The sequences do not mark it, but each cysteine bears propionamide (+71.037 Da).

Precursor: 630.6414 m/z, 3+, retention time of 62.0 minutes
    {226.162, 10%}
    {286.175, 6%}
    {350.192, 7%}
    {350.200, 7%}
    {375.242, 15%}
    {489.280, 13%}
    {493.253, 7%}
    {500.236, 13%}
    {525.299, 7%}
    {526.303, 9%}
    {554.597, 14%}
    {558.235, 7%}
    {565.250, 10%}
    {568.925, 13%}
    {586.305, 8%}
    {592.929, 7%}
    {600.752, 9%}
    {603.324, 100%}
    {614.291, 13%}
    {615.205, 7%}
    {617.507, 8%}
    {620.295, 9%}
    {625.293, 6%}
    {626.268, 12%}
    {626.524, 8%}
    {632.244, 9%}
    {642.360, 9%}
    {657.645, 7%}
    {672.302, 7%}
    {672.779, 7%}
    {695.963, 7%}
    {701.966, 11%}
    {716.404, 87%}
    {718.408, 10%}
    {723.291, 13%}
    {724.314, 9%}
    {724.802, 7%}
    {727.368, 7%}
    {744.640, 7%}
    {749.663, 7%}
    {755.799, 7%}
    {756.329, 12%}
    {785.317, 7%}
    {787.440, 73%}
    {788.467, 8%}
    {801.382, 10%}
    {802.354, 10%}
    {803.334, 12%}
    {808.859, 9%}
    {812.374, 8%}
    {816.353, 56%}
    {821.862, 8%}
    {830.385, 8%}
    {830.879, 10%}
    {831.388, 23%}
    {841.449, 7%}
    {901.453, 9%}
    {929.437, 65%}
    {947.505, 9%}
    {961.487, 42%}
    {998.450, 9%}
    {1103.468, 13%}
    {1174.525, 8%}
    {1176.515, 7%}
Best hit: KENEEWICAINNISR - 0.99
Explained intensity: 51%
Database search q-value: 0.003
Species: Homo sapiens
Measured neutral mass: 1888.902 Da
Order not fixed by the main ion series: K1-W6, I13-R15
Ions assigned:
- y6-NH3^2, 350.192
- y3, 375.242
- y4, 489.280
- y5-NH3, 586.305
- y5, 603.324
- y6, 716.404
- y7, 787.440
- b6, 816.353
- b7, 929.437
- y8, 961.487
- b8, 1103.468
- b9, 1174.525

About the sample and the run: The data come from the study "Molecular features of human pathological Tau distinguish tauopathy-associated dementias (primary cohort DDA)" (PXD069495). This one is from Homo sapiens. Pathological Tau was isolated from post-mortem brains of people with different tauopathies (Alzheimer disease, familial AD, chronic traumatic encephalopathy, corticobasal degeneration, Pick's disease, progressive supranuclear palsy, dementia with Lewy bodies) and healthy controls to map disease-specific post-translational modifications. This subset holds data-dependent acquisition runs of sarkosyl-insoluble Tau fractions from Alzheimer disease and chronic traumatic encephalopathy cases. Experimental condition: material: cerebral cortex; clinical group: Alzheimer disease; extract: sarkosyl-insoluble fraction. For digestion, trypsin was used. Measurements were performed with timsTOF Pro as the instrument.